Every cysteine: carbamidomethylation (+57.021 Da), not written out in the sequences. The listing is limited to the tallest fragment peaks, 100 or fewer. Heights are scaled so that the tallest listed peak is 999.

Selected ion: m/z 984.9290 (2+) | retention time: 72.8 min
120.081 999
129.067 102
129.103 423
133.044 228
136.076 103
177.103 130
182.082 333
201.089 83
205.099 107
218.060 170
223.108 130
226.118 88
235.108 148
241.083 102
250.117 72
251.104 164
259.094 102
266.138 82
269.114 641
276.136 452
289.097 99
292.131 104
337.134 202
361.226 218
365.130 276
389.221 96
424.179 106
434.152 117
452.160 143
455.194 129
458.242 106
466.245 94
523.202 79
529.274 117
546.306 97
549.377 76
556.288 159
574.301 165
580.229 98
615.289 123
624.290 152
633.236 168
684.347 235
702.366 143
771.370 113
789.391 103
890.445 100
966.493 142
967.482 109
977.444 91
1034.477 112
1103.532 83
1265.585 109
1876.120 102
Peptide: FAGLGGAGASTSGSSGACGFSY
Match confidence: very strong
Formula: C83H121N23O31S
Calculated monoisotopic mass: 1967.8320 Da
Precursor error: +5.8 ppm
Bond coverage: 10 of 21
Protein: Melanoma-associated antigen D2 (MAGED2, Q9UNF1)
Measured neutral mass: 1967.843 Da
Residues the ladder does not order: F1-G3, G5-A7, G8-A9, S12-G16, C18-F20
Fragment annotation: imm(F) (120.081); int(AG) (129.067); imm(C(cam)) (133.044); imm(Y) (136.076); int(GF-CO) (177.103); y(1)+ (182.082); int(GF) (205.099); int(CG) (218.060); int(FS) (235.108); y(2)-H2O+ (251.104); y(2)+ (269.114); b(3)+ (276.136); int(GAC) (289.097); int(GFS) (292.131); a(4)+ (361.226); int(CGF) (365.130); b(4)+ (389.221); int(CGFS) (452.160); y(4)-H2O+ (455.194); a(7)+ (546.306); b(7)-H2O+ (556.288); b(7)+ (574.301); y(5)+ (633.236); b(9)-H2O+ (684.347); b(9)+ (702.366); b(10)-H2O+ (771.370); b(10)+ (789.391); b(11)+ (890.445); b(14)-H2O+ (1103.532); b(16)+ (1265.585)

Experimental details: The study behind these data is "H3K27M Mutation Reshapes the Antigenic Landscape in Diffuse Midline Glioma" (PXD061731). The sample under study is from Homo sapiens. The study asks how the H3K27M histone mutation shapes HLA class I peptide presentation in paediatric diffuse midline glioma. Patient-derived H3K27M-mutant cell lines and isogenic lines with the mutant allele knocked out were profiled by immunopeptidomics, basal and after IFN-gamma stimulation. This subset holds the untreated BT245 parental and knockout samples, each as two acetonitrile fraction pools. The peptides under study were measured in the absence of a protease digestion step. Setup: Orbitrap Exploris 480, HCD.